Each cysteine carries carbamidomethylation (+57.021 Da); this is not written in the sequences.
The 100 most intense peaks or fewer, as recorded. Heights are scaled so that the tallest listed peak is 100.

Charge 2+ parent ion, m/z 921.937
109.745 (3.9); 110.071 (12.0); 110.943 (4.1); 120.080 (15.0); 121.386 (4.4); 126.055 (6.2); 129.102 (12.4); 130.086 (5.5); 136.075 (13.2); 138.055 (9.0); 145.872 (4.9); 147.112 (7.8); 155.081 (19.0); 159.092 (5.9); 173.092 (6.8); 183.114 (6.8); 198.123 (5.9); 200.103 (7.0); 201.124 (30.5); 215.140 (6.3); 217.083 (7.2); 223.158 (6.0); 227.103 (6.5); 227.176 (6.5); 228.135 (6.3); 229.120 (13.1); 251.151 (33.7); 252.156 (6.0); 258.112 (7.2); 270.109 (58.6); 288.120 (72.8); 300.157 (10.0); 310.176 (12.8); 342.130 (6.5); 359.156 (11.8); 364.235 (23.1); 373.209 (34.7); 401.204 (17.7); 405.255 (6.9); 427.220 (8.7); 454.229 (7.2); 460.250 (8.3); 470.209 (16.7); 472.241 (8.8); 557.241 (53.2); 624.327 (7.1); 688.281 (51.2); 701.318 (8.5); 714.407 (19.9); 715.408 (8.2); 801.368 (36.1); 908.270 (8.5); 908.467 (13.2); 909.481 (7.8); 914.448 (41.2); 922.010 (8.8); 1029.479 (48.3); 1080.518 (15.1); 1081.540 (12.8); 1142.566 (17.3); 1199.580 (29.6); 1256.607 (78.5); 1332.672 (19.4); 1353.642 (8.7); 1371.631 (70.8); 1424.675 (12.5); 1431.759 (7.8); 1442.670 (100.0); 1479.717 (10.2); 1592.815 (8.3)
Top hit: ATDIADGGLDLLMSCYK
Estimated confidence: 0.99
Formula: C78H127N19O28S2
Calculated monoisotopic mass: 1841.8539 Da
Species: Toxoplasma gondii
Precursor neutral mass: 1841.859 Da
Order taken from the database: A1-T2
Peak identities:
1442.670  y(13)
1256.607  y(11)
288.120  b(3)
1371.631  y(12)
270.109  b(3)-H2O
557.241  y(4)
688.281  y(5)
1029.479  y(8)
914.448  y(7)
801.368  y(6)
373.209  a(4)
201.124  int. DI-CO
1199.580  y(10)
155.081  b(2)-H2O
401.204  b(4)
1142.566  y(9)
470.209  y(3)
136.075  immonium Y
229.120  int. DI
310.176  y(2)
1424.675  y(13)-H2O
129.102  y(1)-H2O
300.157  int. DIA
472.241  b(5)
701.318  b(8)
147.112  y(1)
454.229  b(5)-H2O
217.083  int. TD
173.092  b(2)
227.176  int. LL
228.135  int. GGL
130.086  y(1)-NH3

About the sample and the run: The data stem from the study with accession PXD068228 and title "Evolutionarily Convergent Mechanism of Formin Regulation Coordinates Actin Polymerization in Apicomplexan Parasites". Species of origin: Toxoplasma gondii ME49. Enzyme used for proteolysis: trypsin. Measured on Orbitrap Eclipse.